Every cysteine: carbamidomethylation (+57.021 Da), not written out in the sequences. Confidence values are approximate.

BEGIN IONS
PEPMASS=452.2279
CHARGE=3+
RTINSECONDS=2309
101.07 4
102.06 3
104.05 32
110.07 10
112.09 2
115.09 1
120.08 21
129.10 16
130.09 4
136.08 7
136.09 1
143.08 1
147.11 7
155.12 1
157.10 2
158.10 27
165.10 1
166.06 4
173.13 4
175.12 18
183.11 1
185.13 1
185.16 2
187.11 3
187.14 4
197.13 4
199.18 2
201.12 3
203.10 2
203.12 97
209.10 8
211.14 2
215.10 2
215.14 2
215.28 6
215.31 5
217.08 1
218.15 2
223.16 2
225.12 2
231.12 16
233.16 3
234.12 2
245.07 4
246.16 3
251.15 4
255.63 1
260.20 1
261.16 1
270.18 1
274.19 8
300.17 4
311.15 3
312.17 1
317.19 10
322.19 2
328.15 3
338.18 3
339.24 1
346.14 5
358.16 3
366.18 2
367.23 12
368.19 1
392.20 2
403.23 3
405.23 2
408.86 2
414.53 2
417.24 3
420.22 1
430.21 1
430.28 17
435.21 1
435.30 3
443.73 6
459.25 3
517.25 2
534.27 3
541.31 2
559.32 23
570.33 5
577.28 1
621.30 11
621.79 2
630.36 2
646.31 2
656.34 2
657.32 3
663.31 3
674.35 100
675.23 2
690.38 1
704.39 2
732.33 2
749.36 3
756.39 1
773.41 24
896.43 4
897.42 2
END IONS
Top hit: LHAHFQSMEVR
How sure: firm
Competing matches: none
Modified residues: none
Chemical formula: C59H91N19O16S
Monoisotopic mass: 1353.6612 Da
Precursor error: +0.5 ppm
Bonds covered: 10 of 10
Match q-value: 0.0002
Order not shown by the fragments: none
Assignments:
  101.07 immonium Q
  102.06 immonium E
  104.05 immonium M
  110.07 immonium H
  112.09 immonium R-NH3
  120.08 immonium F
  175.12 y1
  223.16 a2
  251.15 b2
  274.19 y2
  322.19 b3
  366.18 y6-H2O(2+)
  403.23 y3
  414.53 y10(3+)
  459.25 b4
  517.25 y8(2+)
  534.27 y4
  621.30 y5
  732.33 y6-NH3
  749.36 y6
  896.43 y7

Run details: Protease used: trypsin. Acquisition: HCD on Q Exactive HF-X.